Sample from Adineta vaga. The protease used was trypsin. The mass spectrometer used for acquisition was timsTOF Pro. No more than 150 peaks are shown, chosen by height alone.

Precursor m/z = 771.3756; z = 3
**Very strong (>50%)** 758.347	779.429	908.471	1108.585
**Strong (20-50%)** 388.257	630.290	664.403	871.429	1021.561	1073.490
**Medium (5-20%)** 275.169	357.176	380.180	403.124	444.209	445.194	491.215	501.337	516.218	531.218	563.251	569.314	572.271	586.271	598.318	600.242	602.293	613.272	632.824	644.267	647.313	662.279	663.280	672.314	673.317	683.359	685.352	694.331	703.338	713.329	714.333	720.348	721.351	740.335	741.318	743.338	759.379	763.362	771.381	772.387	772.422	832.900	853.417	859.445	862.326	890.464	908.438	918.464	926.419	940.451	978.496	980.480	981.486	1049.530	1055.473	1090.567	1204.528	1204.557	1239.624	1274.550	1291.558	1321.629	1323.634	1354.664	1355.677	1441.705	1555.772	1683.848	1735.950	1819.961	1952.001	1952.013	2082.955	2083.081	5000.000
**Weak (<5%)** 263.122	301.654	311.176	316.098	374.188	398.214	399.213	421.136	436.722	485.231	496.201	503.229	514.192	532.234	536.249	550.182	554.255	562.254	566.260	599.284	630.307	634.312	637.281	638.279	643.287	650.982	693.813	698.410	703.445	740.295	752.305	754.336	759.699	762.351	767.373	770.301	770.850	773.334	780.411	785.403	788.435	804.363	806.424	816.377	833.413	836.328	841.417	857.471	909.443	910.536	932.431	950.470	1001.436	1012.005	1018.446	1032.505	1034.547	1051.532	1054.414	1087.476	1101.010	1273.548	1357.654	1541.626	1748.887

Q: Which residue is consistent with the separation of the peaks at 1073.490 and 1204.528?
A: It works out to 131.038, which fits methionine (M) (residue mass 131.040).

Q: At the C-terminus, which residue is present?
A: Lysine [K].

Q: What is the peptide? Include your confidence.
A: WSGAEVQISDMSLEDYILGAK (99%)

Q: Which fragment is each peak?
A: 275.169 = y3+ | 357.176 = internal-EVQ | 388.257 = y4+ | 421.136 = internal-SDMS | 444.209 = internal-QISD | 445.194 = internal-SLED | 501.337 = y5+ | 531.218 = b5+ | 602.293 = a6+ | 630.290 = b6+ | 664.403 = y6+ | 740.335 = b7-H2O+ | 741.318 = b7-NH3+ | 758.347 = b7+ | 779.429 = y7+ | 832.900 = y15-H2O++ | 833.413 = y15-NH3++ | 853.417 = b8-H2O+ | 871.429 = b8+ | 890.464 = y8-H2O+ | 908.471 = y8+ | 940.451 = b9-H2O+ | 1021.561 = y9+ | 1055.473 = b10-H2O+ | 1073.490 = b10+ | 1090.567 = y10-H2O+ | 1108.585 = y10+ | 1204.528 = b11+ | 1239.624 = y11+ | 1273.548 = b12-H2O+ | 1274.550 = b12-NH3+ | 1291.558 = b12+ | 1354.664 = y12+ | 1355.677 = y12+ isotope | 1441.705 = y13+

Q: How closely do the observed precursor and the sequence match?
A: From the calculated m/z, 771.3753, an error of +0.3 ppm follows.

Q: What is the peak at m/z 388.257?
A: Peak m/z 388.257 -> y4+: the last 4 residues (LGAK), charge 1+.

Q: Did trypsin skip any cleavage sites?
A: Missed cleavages: none.

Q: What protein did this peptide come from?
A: Small ribosomal subunit protein uS7 domain-containing protein (EDS130_LOCUS17331, A0A813QJB6, Adineta ricciae), residues 24 to 44; the same sequence is also encoded elsewhere (other genes: 2).